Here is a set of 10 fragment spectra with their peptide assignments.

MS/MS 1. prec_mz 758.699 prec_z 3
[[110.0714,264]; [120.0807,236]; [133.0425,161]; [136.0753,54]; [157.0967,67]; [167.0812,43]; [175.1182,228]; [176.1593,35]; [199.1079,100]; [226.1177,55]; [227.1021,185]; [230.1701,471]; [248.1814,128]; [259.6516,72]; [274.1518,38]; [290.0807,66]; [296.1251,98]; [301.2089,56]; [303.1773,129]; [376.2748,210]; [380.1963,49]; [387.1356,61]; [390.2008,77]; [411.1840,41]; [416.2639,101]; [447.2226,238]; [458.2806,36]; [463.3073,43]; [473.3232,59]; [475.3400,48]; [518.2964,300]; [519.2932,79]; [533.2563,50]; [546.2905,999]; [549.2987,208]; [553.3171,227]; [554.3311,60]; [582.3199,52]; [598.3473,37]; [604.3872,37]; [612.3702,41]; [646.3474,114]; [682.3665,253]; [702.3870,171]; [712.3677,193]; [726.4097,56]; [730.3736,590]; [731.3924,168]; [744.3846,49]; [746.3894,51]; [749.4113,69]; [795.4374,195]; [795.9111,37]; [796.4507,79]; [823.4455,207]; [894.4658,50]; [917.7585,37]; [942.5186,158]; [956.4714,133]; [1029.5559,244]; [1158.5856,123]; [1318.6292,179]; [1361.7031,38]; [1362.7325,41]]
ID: [TMT6plex]-C[Carbamidomethyl]GVPSPEC[Carbamidomethyl]ESFLEHLQR
Assignment confidence: almost certain
Alternatives: none
Annotated peaks:
- 175.1182: y1
- 303.1773: y2
- 416.2639: y3
- 553.3171: y4
- 682.3665: y5
- 795.4374: y6
- 942.5186: y7
- 1029.5559: y8
- 1158.5856: y9
- 1318.6292: y10
- 390.2008: b1
- 447.2226: b2
- 546.2905: b3
- 730.3736: b5
- 956.4714: b7
- 712.3677: b5-H2O
- 518.2964: a3
- 157.0967: int(GV)
- 199.1079: int(PE-CO)
- 227.1021: int(PE)
- 290.0807: int(EC[Carbamidomethyl])
- 387.1356: int(PEC[Carbamidomethyl])
- 411.1840: int(PSPE)
- 110.0714: H immonium
- 120.0807: F immonium
- 133.0425: C(cam) immonium
- 230.1701: intact tag

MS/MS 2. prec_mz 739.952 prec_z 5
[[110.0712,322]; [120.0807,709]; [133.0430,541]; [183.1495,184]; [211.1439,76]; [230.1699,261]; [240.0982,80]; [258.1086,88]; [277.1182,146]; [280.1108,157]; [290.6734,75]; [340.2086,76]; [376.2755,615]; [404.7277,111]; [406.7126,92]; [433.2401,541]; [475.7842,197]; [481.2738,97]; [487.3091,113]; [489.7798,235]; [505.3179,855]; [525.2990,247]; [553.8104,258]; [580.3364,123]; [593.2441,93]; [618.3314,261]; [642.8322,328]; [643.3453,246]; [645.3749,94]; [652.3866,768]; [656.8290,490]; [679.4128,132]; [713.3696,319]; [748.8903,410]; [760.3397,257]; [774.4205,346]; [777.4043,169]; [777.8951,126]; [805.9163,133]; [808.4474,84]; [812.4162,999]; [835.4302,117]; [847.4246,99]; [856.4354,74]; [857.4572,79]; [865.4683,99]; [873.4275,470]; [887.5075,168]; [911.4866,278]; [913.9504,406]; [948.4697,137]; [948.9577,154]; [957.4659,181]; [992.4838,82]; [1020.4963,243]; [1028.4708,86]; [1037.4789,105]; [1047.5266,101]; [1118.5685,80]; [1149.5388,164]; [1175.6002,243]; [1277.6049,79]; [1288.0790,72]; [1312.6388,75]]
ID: [TMT6plex]-VQSTELC[Carbamidomethyl]AGHLAGGTDSC[Carbamidomethyl]QGDSGGPLVC[Carbamidomethyl]FEK[TMT6plex]
Assignment confidence: highly likely
Alternatives: none
Annotated peaks:
- 376.2755: y1
- 505.3179: y2
- 652.3866: y3
- 812.4162: y4
- 406.7126: y4++
- 911.4866: y5
- 618.3314: y9++
- 645.3749: b4
- 774.4205: b5
- 887.5075: b6
- 1047.5266: b7
- 1118.5685: b8
- 1175.6002: b9
- 1312.6388: b10
- 656.8290: b10++
- 713.3696: b11++
- 748.8903: b12++
- 777.4043: b13++
- 805.9163: b14++
- 856.4354: b15++
- 913.9504: b16++
- 957.4659: b17++
- 1037.4789: b18++
- 1288.0790: b24++
- 487.3091: y2-H2O
- 847.4246: b15-H2O++
- 948.4697: b17-H2O++
- 948.9577: b17-NH3++
- 1028.4708: b18-H2O++
- 183.1495: int(PL-CO)
- 211.1439: int(PL)
- 277.1182: int(FE)
- 110.0712: H immonium
- 120.0807: F immonium
- 133.0430: C(cam) immonium
- 230.1699: intact tag

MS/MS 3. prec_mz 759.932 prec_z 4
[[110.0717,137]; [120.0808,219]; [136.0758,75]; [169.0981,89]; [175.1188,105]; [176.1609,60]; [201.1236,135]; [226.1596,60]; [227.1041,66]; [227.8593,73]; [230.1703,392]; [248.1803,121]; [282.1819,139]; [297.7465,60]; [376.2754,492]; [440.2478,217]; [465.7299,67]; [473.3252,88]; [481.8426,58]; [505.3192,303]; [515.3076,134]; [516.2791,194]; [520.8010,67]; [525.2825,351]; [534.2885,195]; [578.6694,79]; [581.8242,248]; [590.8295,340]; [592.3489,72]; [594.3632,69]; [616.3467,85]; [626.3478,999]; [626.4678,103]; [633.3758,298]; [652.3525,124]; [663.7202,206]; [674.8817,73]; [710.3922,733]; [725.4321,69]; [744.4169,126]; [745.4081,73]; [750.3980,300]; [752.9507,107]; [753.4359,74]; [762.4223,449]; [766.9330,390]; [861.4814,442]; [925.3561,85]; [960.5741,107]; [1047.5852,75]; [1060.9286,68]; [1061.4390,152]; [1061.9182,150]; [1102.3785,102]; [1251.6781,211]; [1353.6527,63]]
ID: [TMT6plex]-AVDHINSTIAPALISSGLSVVEQEK[TMT6plex]
Assignment confidence: almost certain
Alternatives: none
Annotated peaks:
- 376.2754: y1
- 505.3192: y2
- 633.3758: y3
- 762.4223: y4
- 861.4814: y5
- 1047.5852: y7
- 515.3076: b3
- 652.3525: b4
- 440.2478: b6++
- 534.2885: b8++
- 590.8295: b9++
- 1251.6781: b10
- 626.3478: b10++
- 674.8817: b11++
- 710.3922: b12++
- 766.9330: b13++
- 616.3467: y3-NH3
- 744.4169: y4-H2O
- 525.2825: b8-H2O++
- 581.8242: b9-H2O++
- 169.0981: int(AP)
- 201.1236: int(IS)
- 282.1819: int(IAP)
- 110.0717: H immonium
- 230.1703: intact tag

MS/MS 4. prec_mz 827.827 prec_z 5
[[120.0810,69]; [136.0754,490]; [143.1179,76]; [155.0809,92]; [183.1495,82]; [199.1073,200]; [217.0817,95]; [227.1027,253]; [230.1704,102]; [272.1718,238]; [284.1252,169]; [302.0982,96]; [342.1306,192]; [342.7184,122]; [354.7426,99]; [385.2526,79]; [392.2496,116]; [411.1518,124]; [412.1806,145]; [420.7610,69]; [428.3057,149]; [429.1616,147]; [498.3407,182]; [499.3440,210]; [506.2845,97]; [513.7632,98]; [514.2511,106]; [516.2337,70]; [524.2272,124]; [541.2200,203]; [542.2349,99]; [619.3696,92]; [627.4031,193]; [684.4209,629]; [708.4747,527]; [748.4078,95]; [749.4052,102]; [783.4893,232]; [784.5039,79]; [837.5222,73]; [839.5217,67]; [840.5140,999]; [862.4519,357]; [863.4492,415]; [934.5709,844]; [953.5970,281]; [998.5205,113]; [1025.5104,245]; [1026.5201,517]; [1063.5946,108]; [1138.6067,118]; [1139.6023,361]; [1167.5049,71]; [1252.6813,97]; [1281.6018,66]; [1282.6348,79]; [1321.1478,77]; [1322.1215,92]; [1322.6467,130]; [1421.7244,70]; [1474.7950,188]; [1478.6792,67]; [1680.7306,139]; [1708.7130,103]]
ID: [TMT6plex]-VVAQGVGIPEDSIFTMADRGEC[Carbamidomethyl]VPGEQEPEPILIPR
Assignment confidence: highly likely
Alternatives: none
Annotated peaks:
- 272.1718: y2
- 385.2526: y3
- 498.3407: y4
- 708.4747: y6
- 354.7426: y6++
- 837.5222: y7
- 934.5709: y8
- 1474.7950: y13
- 1321.1478: y23++
- 428.3057: b2
- 499.3440: b3
- 627.4031: b4
- 684.4209: b5
- 783.4893: b6
- 840.5140: b7
- 953.5970: b8
- 1322.6467: b23-NH3++
- 155.0809: int(PG)
- 199.1073: int(PE-CO)
- 227.1027: int(PE)
- 284.1252: int(PGE)
- 342.1306: int(PED)
- 412.1806: int(PGEQ)
- 429.1616: int(PEDS)
- 120.0810: F immonium
- 230.1704: intact tag

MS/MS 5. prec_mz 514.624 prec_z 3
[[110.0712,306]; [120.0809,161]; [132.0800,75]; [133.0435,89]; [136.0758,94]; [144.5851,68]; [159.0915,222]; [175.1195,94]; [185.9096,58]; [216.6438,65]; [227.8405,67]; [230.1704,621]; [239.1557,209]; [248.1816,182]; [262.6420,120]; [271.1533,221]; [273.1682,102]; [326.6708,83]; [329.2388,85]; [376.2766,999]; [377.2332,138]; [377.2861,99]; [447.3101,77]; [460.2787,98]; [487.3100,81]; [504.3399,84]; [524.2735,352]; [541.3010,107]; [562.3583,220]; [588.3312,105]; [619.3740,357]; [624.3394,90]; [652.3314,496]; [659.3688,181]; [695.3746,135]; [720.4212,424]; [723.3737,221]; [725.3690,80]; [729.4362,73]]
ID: [TMT6plex]-FM[Oxidation]QAVTGWK[TMT6plex]
Assignment confidence: almost certain
Alternatives: none
Annotated peaks:
- 376.2766: y1
- 562.3583: y2
- 619.3740: y3
- 720.4212: y4
- 377.2332: b1
- 524.2735: b2
- 652.3314: b3
- 723.3737: b4
- 273.1682: y2-NH3++
- 460.2787: b2-CH4SO
- 588.3312: b3-CH4SO
- 659.3688: b4-CH4SO
- 624.3394: a3
- 695.3746: a4
- 120.0809: F immonium
- 159.0915: W immonium
- 230.1704: intact tag

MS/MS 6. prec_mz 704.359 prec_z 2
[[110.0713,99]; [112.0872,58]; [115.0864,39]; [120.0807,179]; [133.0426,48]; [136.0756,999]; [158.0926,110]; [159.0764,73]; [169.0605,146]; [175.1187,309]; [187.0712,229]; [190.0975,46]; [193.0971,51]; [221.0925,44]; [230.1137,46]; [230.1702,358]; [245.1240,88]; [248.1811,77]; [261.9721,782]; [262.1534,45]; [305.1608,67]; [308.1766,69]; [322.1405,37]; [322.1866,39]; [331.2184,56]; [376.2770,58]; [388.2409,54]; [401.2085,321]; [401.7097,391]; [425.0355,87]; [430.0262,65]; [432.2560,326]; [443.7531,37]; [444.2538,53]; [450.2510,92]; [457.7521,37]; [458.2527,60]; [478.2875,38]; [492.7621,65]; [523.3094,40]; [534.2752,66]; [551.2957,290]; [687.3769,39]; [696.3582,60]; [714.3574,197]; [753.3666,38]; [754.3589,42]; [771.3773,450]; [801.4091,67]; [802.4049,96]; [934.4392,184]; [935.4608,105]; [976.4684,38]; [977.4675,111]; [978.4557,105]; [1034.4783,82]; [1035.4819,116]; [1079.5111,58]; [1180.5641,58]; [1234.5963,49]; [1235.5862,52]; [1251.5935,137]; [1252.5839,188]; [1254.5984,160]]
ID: [TMT6plex]-TGYYFDGISR
Assignment confidence: almost certain
Alternatives: none
Annotated peaks:
- 175.1187: y1
- 262.1534: y2
- 432.2560: y4
- 331.2184: b1
- 388.2409: b2
- 551.2957: b3
- 714.3574: b4
- 976.4684: b6
- 158.0926: y1-NH3
- 245.1240: y2-NH3
- 696.3582: b4-H2O
- 523.3094: a3
- 112.0872: R-NH3 immonium
- 120.0807: F immonium
- 136.0756: Y immonium
- 230.1702: intact tag

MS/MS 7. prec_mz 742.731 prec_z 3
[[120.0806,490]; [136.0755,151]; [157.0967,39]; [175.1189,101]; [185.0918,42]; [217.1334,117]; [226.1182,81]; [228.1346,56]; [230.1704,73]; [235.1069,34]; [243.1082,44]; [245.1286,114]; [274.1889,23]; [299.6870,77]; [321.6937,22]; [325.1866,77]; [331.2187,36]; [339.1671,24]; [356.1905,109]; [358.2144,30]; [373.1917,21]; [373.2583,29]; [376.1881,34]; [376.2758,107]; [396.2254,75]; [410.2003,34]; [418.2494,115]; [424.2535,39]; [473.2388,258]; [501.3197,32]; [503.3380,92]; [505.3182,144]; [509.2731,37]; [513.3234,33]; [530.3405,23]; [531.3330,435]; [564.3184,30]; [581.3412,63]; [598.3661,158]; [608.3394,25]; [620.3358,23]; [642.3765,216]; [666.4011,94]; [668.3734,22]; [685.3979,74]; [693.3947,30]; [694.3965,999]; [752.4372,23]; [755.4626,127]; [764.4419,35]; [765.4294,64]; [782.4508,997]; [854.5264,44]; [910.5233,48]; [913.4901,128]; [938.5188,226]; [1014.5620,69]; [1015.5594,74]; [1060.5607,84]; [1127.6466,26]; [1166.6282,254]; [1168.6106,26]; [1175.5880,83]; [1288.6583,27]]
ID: [TMT6plex]-TSIYPFLDFMPSPQVVR
Assignment confidence: almost certain
Alternatives: none
Annotated peaks:
- 175.1189: y1
- 274.1889: y2
- 373.2583: y3
- 598.3661: y5
- 299.6870: y5++
- 685.3979: y6
- 782.4508: y7
- 913.4901: y8
- 1060.5607: y9
- 1175.5880: y10
- 331.2187: b1
- 418.2494: b2
- 531.3330: b3
- 694.3965: b4
- 938.5188: b6
- 1166.6282: b8
- 581.3412: y5-NH3
- 668.3734: y6-NH3
- 764.4419: y7-H2O
- 765.4294: y7-NH3
- 513.3234: b3-H2O
- 503.3380: a3
- 666.4011: a4
- 910.5233: a6
- 157.0967: int(PS-CO)
- 185.0918: int(PS)
- 217.1334: int(PF-CO)
- 226.1182: int(PQ)
- 228.1346: int(QV)
- 245.1286: int(PF)
- 325.1866: int(PQV)
- 358.2144: int(PFL)
- 376.1881: int(FLD)
- 410.2003: int(PSPQ)
- 424.2535: int(PQVV)
- 473.2388: int(PFLD)
- 509.2731: int(PSPQV)
- 608.3394: int(PSPQVV)
- 120.0806: F immonium
- 136.0755: Y immonium
- 230.1704: intact tag

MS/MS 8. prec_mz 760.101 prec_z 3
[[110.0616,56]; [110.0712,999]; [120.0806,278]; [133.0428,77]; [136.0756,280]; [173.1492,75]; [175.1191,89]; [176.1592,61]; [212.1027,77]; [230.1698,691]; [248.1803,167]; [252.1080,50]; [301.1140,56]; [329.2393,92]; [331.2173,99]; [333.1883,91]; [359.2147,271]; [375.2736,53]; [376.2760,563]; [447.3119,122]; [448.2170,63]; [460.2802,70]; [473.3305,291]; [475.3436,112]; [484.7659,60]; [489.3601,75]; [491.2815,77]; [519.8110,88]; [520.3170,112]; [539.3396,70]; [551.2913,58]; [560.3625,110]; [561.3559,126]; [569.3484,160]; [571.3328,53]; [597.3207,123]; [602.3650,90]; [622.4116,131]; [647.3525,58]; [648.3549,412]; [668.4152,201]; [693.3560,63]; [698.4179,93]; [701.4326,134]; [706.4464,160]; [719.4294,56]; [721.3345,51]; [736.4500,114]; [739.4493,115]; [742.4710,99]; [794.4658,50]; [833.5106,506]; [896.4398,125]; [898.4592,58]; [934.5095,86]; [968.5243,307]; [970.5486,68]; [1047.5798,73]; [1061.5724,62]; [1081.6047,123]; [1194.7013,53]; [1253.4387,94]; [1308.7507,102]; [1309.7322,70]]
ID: [TMT6plex]-EPLVANDILNHPNFVK[TMT6plex]
Assignment confidence: almost certain
Alternatives: none
Annotated peaks:
- 376.2760: y1
- 475.3436: y2
- 622.4116: y3
- 736.4500: y4
- 833.5106: y5
- 970.5486: y6
- 359.2147: b1
- 569.3484: b3
- 668.4152: b4
- 739.4493: b5
- 968.5243: b7
- 1081.6047: b8
- 1194.7013: b9
- 1308.7507: b10
- 719.4294: y4-NH3
- 331.2173: a1
- 212.1027: int(PN)
- 252.1080: int(NH)
- 301.1140: int(AND)
- 110.0712: H immonium
- 120.0806: F immonium
- 230.1698: intact tag

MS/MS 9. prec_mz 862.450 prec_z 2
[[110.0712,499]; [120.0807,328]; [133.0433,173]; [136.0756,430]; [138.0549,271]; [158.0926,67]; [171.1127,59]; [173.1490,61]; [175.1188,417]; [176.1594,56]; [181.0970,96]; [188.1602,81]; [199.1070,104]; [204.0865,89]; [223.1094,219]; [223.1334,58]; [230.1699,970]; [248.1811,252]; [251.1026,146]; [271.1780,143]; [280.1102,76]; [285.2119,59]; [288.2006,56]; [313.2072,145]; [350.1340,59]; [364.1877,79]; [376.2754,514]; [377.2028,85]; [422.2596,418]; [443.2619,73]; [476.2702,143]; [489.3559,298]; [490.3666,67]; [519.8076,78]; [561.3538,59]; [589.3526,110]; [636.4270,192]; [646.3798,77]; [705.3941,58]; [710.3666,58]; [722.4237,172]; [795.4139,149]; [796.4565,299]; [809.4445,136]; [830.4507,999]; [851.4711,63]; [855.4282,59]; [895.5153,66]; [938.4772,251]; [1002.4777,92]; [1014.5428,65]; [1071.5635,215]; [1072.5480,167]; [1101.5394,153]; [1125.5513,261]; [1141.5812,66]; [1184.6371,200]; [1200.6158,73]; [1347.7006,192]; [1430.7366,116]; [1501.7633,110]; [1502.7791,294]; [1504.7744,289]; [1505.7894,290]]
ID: [TMT6plex]-M[Oxidation]YLGYEYVTAIR
Assignment confidence: almost certain
Alternatives: none
Annotated peaks:
- 175.1188: y1
- 288.2006: y2
- 722.4237: y6
- 851.4711: y7
- 1014.5428: y8
- 1071.5635: y9
- 1184.6371: y10
- 1347.7006: y11
- 377.2028: b1
- 710.3666: b4
- 1002.4777: b6
- 158.0926: y1-NH3
- 271.1780: y2-NH3
- 443.2619: y4-NH3
- 705.3941: y6-NH3
- 476.2702: b2-CH4SO
- 646.3798: b4-CH4SO
- 809.4445: b5-CH4SO
- 855.4282: b5-H2O
- 1200.6158: b8-CH4SO
- 830.4507: parent-CH4SO++
- 350.1340: int(GYE)
- 364.1877: int(YVT)
- 136.0756: Y immonium
- 230.1699: intact tag

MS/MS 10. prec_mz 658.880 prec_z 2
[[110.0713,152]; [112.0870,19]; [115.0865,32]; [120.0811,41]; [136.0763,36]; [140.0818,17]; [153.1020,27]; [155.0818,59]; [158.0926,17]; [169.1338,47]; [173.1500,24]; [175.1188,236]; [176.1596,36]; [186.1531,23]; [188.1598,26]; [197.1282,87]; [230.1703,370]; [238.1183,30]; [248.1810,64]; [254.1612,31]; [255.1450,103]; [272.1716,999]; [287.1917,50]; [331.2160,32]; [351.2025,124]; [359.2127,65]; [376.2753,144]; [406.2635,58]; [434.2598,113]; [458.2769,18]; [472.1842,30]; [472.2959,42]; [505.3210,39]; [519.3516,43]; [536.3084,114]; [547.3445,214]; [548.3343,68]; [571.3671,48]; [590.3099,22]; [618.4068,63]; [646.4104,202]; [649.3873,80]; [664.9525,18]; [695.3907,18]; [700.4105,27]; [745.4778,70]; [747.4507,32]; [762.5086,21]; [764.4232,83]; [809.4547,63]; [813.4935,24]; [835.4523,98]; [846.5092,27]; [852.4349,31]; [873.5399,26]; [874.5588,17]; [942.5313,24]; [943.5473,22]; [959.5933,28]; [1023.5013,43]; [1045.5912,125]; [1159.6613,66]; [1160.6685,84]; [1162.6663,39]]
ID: [TMT6plex]-GFLVVQGDPR
Assignment confidence: almost certain
Alternatives: none
Annotated peaks:
- 175.1188: y1
- 272.1716: y2
- 287.1917: b1
- 434.2598: b2
- 547.3445: b3
- 646.4104: b4
- 745.4778: b5
- 873.5399: b6
- 1045.5912: b8
- 158.0926: y1-NH3
- 254.1612: y2-H2O
- 255.1450: y2-NH3
- 406.2635: a2
- 519.3516: a3
- 112.0870: R-NH3 immonium
- 120.0811: F immonium
- 230.1703: intact tag

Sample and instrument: This sample is of Homo sapiens origin. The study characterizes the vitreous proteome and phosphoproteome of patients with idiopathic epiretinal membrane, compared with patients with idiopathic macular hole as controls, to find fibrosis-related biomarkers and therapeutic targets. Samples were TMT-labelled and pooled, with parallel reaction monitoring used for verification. Conditions of this sample: material: vitreous humor. Digestion of the proteins employed trypsin. Measured on Orbitrap Exploris 480 (HCD).